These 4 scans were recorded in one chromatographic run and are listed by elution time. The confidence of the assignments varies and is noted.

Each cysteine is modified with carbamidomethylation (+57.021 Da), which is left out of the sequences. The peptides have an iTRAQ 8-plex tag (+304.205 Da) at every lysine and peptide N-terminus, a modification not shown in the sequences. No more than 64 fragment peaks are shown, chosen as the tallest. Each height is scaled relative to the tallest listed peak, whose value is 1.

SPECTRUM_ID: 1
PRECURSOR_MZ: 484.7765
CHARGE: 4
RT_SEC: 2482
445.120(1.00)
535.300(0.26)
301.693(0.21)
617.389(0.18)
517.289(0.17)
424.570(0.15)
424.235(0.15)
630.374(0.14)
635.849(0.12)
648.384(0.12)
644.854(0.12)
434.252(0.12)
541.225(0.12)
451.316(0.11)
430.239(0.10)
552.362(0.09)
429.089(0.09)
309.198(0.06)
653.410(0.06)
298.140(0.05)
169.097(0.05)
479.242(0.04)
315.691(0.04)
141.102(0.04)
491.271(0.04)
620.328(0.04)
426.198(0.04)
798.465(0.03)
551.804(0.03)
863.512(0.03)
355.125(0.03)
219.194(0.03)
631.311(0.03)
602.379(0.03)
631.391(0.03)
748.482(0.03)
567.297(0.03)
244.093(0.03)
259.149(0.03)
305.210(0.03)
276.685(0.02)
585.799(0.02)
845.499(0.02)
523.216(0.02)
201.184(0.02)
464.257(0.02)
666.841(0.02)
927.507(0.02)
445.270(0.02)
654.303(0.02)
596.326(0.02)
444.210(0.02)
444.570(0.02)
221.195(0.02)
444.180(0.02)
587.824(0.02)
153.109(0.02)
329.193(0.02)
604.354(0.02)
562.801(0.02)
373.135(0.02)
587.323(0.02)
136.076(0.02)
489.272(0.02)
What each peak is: none made
Matches: not identified

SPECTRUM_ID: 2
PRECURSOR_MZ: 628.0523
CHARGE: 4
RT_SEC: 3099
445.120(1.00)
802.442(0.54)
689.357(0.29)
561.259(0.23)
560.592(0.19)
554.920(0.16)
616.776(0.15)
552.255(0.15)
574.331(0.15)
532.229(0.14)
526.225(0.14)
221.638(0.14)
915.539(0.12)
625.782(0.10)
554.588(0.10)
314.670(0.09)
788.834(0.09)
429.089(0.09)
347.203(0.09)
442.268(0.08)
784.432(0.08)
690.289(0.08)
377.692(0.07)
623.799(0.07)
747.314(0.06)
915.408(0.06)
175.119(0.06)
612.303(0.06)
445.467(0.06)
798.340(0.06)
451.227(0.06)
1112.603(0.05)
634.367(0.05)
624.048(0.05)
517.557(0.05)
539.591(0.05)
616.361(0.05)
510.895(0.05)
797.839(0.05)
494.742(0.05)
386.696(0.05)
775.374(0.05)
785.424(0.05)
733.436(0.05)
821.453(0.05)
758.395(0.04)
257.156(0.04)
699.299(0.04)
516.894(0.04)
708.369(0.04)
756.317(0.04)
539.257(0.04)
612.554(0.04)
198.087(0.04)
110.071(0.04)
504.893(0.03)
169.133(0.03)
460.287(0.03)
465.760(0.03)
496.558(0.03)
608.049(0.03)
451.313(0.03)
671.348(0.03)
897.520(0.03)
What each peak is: none made
Matches: none found

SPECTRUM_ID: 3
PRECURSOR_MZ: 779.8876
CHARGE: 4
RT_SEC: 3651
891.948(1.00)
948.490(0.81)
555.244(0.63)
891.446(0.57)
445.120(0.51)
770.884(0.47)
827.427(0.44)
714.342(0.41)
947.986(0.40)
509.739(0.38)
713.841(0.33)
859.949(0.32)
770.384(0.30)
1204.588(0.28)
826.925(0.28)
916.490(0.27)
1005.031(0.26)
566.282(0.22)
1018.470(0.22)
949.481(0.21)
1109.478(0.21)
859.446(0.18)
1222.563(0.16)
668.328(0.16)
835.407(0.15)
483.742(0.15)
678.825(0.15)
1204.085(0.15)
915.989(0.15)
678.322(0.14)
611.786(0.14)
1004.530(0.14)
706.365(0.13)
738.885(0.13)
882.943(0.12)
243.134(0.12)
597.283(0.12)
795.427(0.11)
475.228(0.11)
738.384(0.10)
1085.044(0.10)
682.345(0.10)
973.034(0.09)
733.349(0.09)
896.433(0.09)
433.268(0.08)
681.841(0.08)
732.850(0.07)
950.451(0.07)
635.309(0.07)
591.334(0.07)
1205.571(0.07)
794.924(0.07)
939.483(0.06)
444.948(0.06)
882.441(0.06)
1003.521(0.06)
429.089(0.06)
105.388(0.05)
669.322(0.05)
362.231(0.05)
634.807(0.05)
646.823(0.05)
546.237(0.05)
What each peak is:
597.283	y4+
896.433	y7+
634.807	y10++
678.322	y11++
713.841	y12++
770.384	y13++
826.925	y14++
891.446	y15++
947.986	y16++
1004.530	y17++
362.231	b1+
433.268	b2+
591.334	b4+
706.365	b5+
835.407	b6+
1109.478	b8+
1222.563	b9+
1204.085	b20++
669.322	y11-H2O++
681.841	y12-CH4SO++
738.384	y13-CH4SO++
794.924	y14-CH4SO++
859.446	y15-CH4SO++
882.441	y15-H2O++
882.943	y15-NH3++
915.989	y16-CH4SO++
939.483	y16-NH3++
635.309	y10++ isotope
678.825	y11++ isotope
682.345	y12-CH4SO++ isotope
714.342	y12++ isotope
738.885	y13-CH4SO++ isotope
770.884	y13++ isotope
795.427	y14-CH4SO++ isotope
827.427	y14++ isotope
859.949	y15-CH4SO++ isotope
891.948	y15++ isotope
916.490	y16-CH4SO++ isotope
948.490	y16++ isotope
1005.031	y17++ isotope
1204.588	b20++ isotope
Matches: {"GAGTDENCLIEILASRTN[+0.9840]GEIFQM[+15.9949]R": "90%"}
Calculated mass: 3115.5221 Da
Bonds covered: 16 of 24
Residues whose order the peaks leave open: G3-T4, N7-C8, R16-N18, G19-E20, F22-R25

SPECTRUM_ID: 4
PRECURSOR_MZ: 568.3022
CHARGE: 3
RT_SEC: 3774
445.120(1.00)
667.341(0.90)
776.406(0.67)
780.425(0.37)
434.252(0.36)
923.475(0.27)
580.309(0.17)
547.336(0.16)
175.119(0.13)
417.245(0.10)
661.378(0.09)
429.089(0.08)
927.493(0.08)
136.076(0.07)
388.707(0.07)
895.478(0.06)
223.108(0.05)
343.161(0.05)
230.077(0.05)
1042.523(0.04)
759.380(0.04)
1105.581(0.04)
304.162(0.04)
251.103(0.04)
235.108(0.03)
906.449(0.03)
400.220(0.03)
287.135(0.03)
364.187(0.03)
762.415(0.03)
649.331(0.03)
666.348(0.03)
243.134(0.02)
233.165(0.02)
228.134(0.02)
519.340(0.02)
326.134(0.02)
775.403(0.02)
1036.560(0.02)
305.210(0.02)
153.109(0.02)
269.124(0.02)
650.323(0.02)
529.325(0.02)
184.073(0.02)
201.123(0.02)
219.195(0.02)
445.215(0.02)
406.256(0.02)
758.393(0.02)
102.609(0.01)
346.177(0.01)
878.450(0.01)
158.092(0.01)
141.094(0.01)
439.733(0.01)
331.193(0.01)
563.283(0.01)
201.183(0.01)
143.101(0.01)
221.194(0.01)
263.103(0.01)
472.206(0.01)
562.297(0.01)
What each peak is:
175.119	y1+
304.162	y2+
417.245	y3+
580.309	y4+
667.341	y5+
780.425	y6+
927.493	y7+
1042.523	y8+
434.252	b1+
547.336	b2+
661.378	b3+
776.406	b4+
923.475	b5+
1036.560	b6+
158.092	y1-NH3+
287.135	y2-NH3+
400.220	y3-NH3+
563.283	y4-NH3+
649.331	y5-H2O+
762.415	y6-H2O+
529.325	b2-H2O+
758.393	b4-H2O+
759.380	b4-NH3+
906.449	b5-NH3+
1105.581	b7-H2O+
406.256	a1+
519.340	a2+
895.478	a5+
562.297	prec-H2O+++
201.123	internal IS
223.108	internal SY-CO
228.134	internal LN
230.077	internal ND
235.108	internal DF-CO
243.134	internal LQ[+0.9840]
251.103	internal SY
263.103	internal DF
343.161	internal LND
346.177	internal ISY-H2O
364.187	internal ISY
136.076	imm(Y)
305.210	tag ion
650.323	y5-H2O+ isotope
Matches: {"ELNDFISYLQ[+0.9840]R": "99%"}
Calculated mass: 1701.8881 Da
Bonds covered: 10 of 10
Source protein: Protein disulfide-isomerase A3 (Pdia3, P11598)
Residues whose order the peaks leave open: none

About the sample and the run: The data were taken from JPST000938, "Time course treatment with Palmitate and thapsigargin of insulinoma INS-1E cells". The analysed material came from Rattus rattus. Conditions of this sample: material: INS-1E insulinoma cells; strain: INS-1E. Digested with trypsin. MS2 spectra: HCD, acquired on LTQ Orbitrap Velos.